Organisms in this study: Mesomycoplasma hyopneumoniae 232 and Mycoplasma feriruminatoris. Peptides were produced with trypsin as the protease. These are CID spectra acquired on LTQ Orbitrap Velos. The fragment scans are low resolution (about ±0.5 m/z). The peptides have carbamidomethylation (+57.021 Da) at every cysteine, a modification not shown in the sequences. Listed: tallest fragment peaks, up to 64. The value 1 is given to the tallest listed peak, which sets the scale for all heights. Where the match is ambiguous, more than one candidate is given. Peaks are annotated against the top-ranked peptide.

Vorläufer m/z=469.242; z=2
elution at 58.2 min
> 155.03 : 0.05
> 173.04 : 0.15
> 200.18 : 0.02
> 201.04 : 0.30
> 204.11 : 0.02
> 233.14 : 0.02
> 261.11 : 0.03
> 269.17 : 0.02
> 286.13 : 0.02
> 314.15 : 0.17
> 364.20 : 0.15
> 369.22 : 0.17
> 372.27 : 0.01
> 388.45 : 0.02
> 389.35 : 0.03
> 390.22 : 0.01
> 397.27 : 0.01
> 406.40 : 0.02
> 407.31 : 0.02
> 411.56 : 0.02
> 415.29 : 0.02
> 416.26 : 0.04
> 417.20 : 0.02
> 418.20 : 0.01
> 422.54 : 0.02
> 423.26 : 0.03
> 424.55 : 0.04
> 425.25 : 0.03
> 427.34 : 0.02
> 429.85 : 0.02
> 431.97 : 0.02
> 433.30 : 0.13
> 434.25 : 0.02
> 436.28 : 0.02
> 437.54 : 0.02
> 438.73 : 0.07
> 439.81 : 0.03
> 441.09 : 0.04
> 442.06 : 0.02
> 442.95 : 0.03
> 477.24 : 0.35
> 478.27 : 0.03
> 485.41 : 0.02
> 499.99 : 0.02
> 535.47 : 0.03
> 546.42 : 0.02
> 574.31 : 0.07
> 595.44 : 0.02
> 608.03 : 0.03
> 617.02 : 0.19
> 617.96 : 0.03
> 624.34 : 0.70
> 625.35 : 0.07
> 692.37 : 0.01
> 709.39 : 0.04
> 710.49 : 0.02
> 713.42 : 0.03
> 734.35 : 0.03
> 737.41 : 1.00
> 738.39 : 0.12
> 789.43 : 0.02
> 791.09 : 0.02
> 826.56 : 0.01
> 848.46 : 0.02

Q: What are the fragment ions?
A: 173.04 is a2 | 201.04 is b2 | 204.11 is y2 | 286.13 is a3 | 314.15 is b3 | 364.20 is y3 | 369.22 is y6^2 | 433.30 is a4 | 477.24 is y4 | 478.27 is y4 iso1 | 574.31 is b5 | 624.34 is y5 | 625.35 is y5 iso1 | 734.35 is b6 | 737.41 is y6 | 738.39 is y6 iso1 | 848.46 is y7-18

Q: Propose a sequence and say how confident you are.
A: AELFICGK
Certainty: confident

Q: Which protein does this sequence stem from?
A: Lysine--tRNA ligase (lysS, Q4A8F8, Mesomycoplasma hyopneumoniae), residues 399 to 406.

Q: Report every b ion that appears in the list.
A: b2, b3, b5 and b6.